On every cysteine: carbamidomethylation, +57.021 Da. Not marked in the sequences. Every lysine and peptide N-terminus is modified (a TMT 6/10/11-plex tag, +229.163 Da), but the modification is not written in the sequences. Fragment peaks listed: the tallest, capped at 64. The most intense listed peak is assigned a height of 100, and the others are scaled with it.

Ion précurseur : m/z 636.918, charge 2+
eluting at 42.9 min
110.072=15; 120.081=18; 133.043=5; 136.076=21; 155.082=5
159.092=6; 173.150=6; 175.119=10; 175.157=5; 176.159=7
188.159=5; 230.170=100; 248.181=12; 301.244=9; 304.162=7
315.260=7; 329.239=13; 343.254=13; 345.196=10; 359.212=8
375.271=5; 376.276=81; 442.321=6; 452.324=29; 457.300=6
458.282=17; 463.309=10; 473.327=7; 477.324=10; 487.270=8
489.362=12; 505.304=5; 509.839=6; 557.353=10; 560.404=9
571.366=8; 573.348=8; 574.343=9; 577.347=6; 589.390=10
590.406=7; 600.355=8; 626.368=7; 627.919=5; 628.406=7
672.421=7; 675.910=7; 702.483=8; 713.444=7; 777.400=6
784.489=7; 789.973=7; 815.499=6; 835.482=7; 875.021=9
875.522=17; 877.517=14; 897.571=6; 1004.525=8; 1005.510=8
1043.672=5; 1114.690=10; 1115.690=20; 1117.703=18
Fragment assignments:
ion	m/z
y(1) +K	376.276
y(2) +L	489.362
y(3) +A	560.404
b(1) +E	359.212
b(2) +Q	487.270
b(3) +L	600.355
b(4) +L	713.444
b(5) +A	784.489
b(6) +L	897.571
prec-H2O++	627.919
prec-NH3++	628.406
tag ion	230.170
First choice: EQLLALK
Est. probability: 45%
Competing matches: EQIIALK (confidence 45%)
Observed mass: 1271.821 Da

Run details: The sample was prepared from Rattus norvegicus. Sample conditions: material: adenohypophysis; multiplexed conditions: negative control and GnRH (gonadorelin) treated. enzyme=trypsin. Setup: Q Exactive HF, HCD.